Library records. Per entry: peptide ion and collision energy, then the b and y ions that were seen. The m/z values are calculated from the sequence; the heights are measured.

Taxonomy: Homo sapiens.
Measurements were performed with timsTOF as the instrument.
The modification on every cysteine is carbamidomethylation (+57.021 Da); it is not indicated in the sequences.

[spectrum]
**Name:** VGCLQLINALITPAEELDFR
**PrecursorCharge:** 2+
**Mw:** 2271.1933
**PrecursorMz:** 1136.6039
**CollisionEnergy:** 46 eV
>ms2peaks
317.128 | 24 <b3>
322.187 | 27 <y2>
430.212 | 25 <b4>
550.298 | 21 <y4>
558.270 | 41 <b5>
671.354 | 37 <b6>
679.341 | 18 <y5>
784.439 | 79 <b7>
879.421 | 20 <y7>
898.482 | 32 <b8>
969.519 | 71 <b9>
976.473 | 100 <y8>
1077.521 | 86 <y9>
1082.603 | 47 <b10>
1190.605 | 31 <y10>
1195.687 | 31 <b11>
1296.734 | 30 <b12>
1303.689 | 22 <y11>
1374.726 | 12 <y12>
1488.769 | 15 <y13>
1601.853 | 27 <y14>

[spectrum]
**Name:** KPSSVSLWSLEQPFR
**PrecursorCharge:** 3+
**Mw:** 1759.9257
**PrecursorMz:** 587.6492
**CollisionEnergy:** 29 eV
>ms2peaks
400.219 | 10 <b4>
419.240 | 37 <y3>
438.732 | 71 <y7^2+>
486.761 | 31 <b9^2+>
499.287 | 21 <b5>
531.772 | 16 <y8^2+>
547.299 | 51 <y4>
586.320 | 24 <b6>
588.314 | 15 <y9^2+>
607.824 | 43 <b11^2+>
671.854 | 24 <b12^2+>
676.341 | 100 <y5>
699.404 | 72 <b7>
789.425 | 72 <y6>
876.457 | 17 <y7>
885.483 | 11 <b8>
972.515 | 44 <b9>
1062.537 | 16 <y8>
1085.599 | 17 <b10>
1214.642 | 26 <b11>
1262.653 | 15 <y10>
1342.700 | 19 <b12>

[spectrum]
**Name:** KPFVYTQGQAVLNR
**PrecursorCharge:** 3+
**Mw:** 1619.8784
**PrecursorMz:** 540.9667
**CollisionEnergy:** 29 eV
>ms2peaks
402.246 | 62 <y3>
461.245 | 46 <b8^2+>
501.314 | 78 <y4>
525.274 | 88 <b9^2+>
572.352 | 67 <y5>
635.355 | 45 <b5>
700.410 | 36 <y6>
736.403 | 100 <b6>
757.432 | 62 <y7>
864.461 | 48 <b7>
885.490 | 17 <y8>
921.483 | 28 <b8>
986.538 | 19 <y9>

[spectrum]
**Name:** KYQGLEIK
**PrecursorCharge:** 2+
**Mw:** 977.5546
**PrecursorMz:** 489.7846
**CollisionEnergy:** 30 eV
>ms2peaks
260.197 | 54 <y2>
389.239 | 82 <y3>
420.224 | 45 <b3>
477.246 | 64 <b4>
559.345 | 100 <y5>
590.330 | 66 <b5>
687.404 | 43 <y6>
719.372 | 25 <b6>
832.456 | 71 <b7>
850.467 | 62 <y7>

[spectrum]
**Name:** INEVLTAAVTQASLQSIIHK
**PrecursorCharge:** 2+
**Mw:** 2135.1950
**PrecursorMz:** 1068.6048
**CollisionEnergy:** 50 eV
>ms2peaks
357.177 | 57 <b3>
397.256 | 61 <y3>
456.245 | 39 <b4>
510.340 | 91 <y4>
569.329 | 58 <b5>
597.372 | 49 <y5>
670.377 | 38 <b6>
725.430 | 36 <y6>
741.414 | 28 <b7>
812.451 | 58 <b8>
838.515 | 33 <y7>
911.520 | 26 <b9>
925.547 | 100 <y8>
996.584 | 100 <y9>
1012.567 | 80 <b10>
1124.642 | 40 <y10>
1140.626 | 37 <b11>
1211.663 | 33 <b12>
1225.690 | 50 <y11>
1324.758 | 40 <y12>
1395.795 | 60 <y13>
1466.833 | 30 <y14>
1567.880 | 45 <y15>
1680.964 | 26 <y16>

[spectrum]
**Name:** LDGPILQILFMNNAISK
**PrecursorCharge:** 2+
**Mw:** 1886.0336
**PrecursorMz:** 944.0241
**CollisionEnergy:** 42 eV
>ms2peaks
234.145 | 56 <y2>
347.229 | 50 <y3>
383.193 | 28 <b4>
418.266 | 20 <y4>
496.277 | 25 <b5>
532.309 | 100 <y5>
609.361 | 57 <b6>
646.352 | 28 <y6>
737.419 | 25 <b7>
777.392 | 59 <y7>
850.503 | 39 <b8>
924.461 | 30 <y8>
963.587 | 16 <b9>
1037.545 | 56 <y9>
1110.656 | 33 <b10>
1150.629 | 53 <y10>
1241.696 | 11 <b11>
1278.688 | 28 <y11>
1391.771 | 15 <y12>

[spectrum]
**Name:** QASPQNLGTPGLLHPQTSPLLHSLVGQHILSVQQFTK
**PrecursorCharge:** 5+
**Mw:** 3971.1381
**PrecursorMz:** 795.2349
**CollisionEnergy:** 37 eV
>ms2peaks
287.135 | 35 <b3>
395.229 | 26 <y3>
512.246 | 59 <b5>
626.289 | 39 <b6>
651.346 | 40 <y5>
739.373 | 29 <b7>
742.915 | 34 <y13^2+>
756.402 | 100 <b15^2+>
796.395 | 23 <b8>
799.457 | 41 <y14^2+>
837.446 | 31 <y7>
842.973 | 25 <y15^2+>
911.502 | 25 <y16^2+>
950.531 | 87 <y8>
994.495 | 43 <b10>
1063.615 | 20 <y9>
1116.629 | 77 <y20^2+>
1279.708 | 55 <y23^2+>
1348.238 | 57 <y24^2+>

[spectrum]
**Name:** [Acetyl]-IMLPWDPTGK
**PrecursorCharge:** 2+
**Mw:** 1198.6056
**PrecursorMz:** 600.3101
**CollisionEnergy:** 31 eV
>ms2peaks
287.142 | 13 <b2>
305.182 | 17 <y3>
400.226 | 18 <b3>
402.235 | 29 <y4>
517.262 | 16 <y5>
703.341 | 11 <y6>
800.394 | 100 <y7>
913.478 | 18 <y8>
996.486 | 9 <b8>
1044.518 | 10 <y9>

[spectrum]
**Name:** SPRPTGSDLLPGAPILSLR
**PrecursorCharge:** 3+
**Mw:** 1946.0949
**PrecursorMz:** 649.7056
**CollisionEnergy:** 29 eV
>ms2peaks
341.193 | 29 <b3>
342.177 | 43 <b7^2+>
375.235 | 18 <y3>
385.250 | 21 <y7^2+>
399.691 | 50 <b8^2+>
456.233 | 42 <b9^2+>
462.287 | 100 <y9^2+>
488.319 | 21 <y4>
512.775 | 31 <b10^2+>
518.829 | 37 <y10^2+>
561.301 | 20 <b11^2+>
589.812 | 15 <b12^2+>
596.315 | 12 <b6>
601.403 | 22 <y5>
625.330 | 23 <b13^2+>
698.456 | 29 <y6>
769.493 | 13 <y7>
798.374 | 37 <b8>
826.515 | 44 <y8>
911.458 | 66 <b9>
923.567 | 48 <y9>
1024.542 | 37 <b10>
1036.651 | 13 <y10>

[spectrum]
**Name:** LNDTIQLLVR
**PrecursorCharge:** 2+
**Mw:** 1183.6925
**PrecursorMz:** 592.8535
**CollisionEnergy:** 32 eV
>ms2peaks
228.134 | 91 <b2>
274.187 | 76 <y2>
343.161 | 50 <b3>
387.271 | 59 <y3>
500.355 | 40 <y4>
628.414 | 29 <y5>
685.352 | 68 <b6>
741.498 | 96 <y6>
798.436 | 68 <b7>
842.546 | 100 <y7>
911.520 | 56 <b8>
957.573 | 67 <y8>
1071.616 | 37 <y9>

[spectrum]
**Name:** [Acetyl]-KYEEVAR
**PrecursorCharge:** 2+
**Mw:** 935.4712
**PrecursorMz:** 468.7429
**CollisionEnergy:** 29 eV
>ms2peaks
334.176 | 24 <b2>
345.224 | 27 <y3>
474.267 | 26 <y4>
592.261 | 20 <b4>
603.310 | 100 <y5>
691.330 | 11 <b5>
766.373 | 41 <y6>